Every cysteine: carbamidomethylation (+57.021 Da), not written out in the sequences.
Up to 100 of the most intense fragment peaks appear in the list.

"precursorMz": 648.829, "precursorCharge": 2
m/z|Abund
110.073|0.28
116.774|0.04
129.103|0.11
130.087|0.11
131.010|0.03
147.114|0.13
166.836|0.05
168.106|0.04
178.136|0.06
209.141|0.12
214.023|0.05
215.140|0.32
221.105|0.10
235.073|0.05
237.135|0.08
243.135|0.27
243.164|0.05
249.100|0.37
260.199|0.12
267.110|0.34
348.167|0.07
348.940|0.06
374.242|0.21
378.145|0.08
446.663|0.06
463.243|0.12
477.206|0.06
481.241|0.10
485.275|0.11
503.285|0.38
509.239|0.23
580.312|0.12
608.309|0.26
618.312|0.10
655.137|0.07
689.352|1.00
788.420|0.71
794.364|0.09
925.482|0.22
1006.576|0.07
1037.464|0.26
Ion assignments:
m/z 147.114: y1 +K
m/z 260.199: y2 +L
m/z 374.242: y3 +N
m/z 503.285: y4 +E
m/z 618.312: y5 +D
m/z 689.352: y6 +A
m/z 788.420: y7 +V
m/z 925.482: y8 +H
m/z 463.243: y8++
m/z 243.135: b2 +LE
m/z 509.239: b4 +EH
m/z 608.309: b5 +V
m/z 1037.464: b9
m/z 129.103: y1-H2O
m/z 130.087: y1-NH3
m/z 485.275: y4-H2O
m/z 215.140: a2
m/z 481.241: a4
m/z 580.312: a5
m/z 209.141: internal HV-CO
m/z 237.135: internal HV
m/z 249.100: internal EH-H2O
m/z 267.110: internal EH
m/z 110.073: H immonium
Peptide call: LEEHVADENLK
Posterior probability: 99%
Theoretical neutral mass: 1295.6357 Da
Organism: Homo sapiens
Measured neutral mass: 1295.643 Da
Residues whose order the peaks leave open: L1-E2

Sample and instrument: The sample was prepared from Homo sapiens. MS/MS fragmentation: HCD.